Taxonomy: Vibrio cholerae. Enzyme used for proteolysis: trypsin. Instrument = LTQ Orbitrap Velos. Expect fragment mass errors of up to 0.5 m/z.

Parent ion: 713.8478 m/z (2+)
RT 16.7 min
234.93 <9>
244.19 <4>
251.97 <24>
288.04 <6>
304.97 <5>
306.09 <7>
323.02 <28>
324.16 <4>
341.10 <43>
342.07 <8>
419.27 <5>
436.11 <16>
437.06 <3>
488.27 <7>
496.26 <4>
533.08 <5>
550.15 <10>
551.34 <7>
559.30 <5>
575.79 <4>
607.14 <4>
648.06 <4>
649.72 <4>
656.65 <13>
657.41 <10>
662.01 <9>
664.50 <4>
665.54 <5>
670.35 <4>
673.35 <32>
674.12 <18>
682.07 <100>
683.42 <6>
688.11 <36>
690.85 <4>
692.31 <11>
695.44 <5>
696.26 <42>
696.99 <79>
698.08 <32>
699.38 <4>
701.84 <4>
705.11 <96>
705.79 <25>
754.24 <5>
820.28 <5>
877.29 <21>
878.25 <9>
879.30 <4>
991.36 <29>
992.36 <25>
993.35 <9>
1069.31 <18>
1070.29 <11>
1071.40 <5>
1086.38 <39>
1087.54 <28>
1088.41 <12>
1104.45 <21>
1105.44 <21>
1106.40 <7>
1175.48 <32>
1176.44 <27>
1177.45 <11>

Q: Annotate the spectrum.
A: 244.19 (y2), 341.10 (y3), 488.27 (y4), 559.30 (y5), 673.35 (y6), 820.28 (y7), 877.29 (y8), 991.36 (y9), 496.26 (y9(2+)), 1104.45 (y10), 1175.48 (y11), 656.65 (y12(2+)), 251.97 (b2), 323.02 (b3), 436.11 (b4), 550.15 (b5), 607.14 (b6), 754.24 (b7), 1086.38 (b10), 234.93 (b2-NH3), 304.97 (b3-H2O), 306.09 (b3-NH3), 533.08 (b5-NH3), 1069.31 (b10-NH3), 705.11 (precursor-H2O(2+)), 437.06 (b4 iso1), 878.25 (y8 iso1), 1070.29 (b10-NH3 iso1), 1087.54 (b10 iso1), 1176.44 (y11 iso1)

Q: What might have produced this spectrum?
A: NHALNGFNAM(ox)PPK
Certainty: confident, 99%

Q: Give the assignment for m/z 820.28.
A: m/z 820.28 is identified as y7, representing the last 7 residues (FNAMPPK), charge 1+.

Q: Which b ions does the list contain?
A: b2, b3, b4, b5, b6, b7 and b10.

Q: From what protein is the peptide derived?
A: Cytochrome c5 family protein (D6U24_18410, A0A0H6WUT7), residues 101 to 113; the same sequence is also encoded elsewhere (other genes: 1).

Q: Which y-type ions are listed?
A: y2, y3, y4, y5, y6, y7, y8, y9, y10, y11 and y12.